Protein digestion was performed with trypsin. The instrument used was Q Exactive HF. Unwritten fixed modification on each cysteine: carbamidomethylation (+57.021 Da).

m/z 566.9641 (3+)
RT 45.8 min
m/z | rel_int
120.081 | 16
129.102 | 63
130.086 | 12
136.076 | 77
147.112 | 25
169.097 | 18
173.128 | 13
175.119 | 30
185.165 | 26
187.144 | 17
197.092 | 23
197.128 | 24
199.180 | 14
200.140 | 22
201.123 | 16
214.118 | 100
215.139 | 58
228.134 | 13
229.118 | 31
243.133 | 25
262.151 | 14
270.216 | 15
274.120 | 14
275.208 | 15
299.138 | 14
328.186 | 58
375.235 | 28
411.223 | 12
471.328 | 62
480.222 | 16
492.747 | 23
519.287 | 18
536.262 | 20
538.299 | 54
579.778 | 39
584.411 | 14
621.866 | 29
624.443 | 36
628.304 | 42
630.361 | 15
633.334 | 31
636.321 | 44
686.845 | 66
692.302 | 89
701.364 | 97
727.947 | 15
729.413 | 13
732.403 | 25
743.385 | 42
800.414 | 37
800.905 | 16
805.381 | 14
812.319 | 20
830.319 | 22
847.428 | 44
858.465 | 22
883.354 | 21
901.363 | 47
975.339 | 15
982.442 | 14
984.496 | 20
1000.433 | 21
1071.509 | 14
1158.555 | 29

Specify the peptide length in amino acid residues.
It contains 16 residues.

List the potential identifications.
#1 VNITLSSHDVNGLSSR: 99%

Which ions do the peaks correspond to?
214.118 b2; 686.845 y13(2+); 636.321 y12(2+); 847.428 y8; 743.385 y14(2+); 579.778 y11(2+); 800.414 y15(2+); 633.334 y6; 175.119 y1; 1158.555 y11; 732.403 y7; 492.747 y9(2+); 197.092 b2-NH3; 536.262 y10(2+); 984.496 y9; 519.287 y5; 262.151 y2; 1071.509 y10; 411.223 b4-NH3
Further peaks fit a co-eluting peptide: ENGREEDAVYYLSR (3+), giving 375.235 y3; 538.299 y4; 701.364 y5; 901.363 b8; 1000.433 b9